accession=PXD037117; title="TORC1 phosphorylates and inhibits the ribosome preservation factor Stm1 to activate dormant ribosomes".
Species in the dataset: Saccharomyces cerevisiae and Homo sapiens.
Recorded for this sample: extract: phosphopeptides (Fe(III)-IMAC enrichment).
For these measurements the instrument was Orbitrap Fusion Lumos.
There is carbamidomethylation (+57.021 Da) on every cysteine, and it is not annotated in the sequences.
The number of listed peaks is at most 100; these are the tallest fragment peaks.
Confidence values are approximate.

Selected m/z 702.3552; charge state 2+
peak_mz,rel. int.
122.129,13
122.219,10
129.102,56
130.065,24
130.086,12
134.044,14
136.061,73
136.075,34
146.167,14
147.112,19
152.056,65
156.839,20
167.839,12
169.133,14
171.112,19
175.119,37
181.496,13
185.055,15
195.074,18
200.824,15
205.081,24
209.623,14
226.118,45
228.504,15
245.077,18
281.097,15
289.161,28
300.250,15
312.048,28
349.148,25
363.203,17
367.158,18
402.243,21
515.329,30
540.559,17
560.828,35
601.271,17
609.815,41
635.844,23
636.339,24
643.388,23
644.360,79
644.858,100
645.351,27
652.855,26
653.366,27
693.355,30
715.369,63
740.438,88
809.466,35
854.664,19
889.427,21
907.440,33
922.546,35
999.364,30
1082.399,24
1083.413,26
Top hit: QGPTLS[+79.9663]PQLINR
Conf.: secure
Molecular formula: C57H99N18O21P | Precursor mass error: -0.8 ppm
Matched peaks:
* 740.438 = y6
* 609.815 = y10^2+
* 175.119 = y1
* 809.466 = y7-H3PO4
* 922.546 = y8-H3PO4
* 560.828 = y10-H3PO4^2+
* 907.440 = y7
* 515.329 = y4
* 693.355 = p-H2O^2+
* 289.161 = y2
* 653.366 = p-H3PO4^2+
* 643.388 = y5
* 402.243 = y3
* 889.427 = y7-H2O
* 367.158 = b4-NH3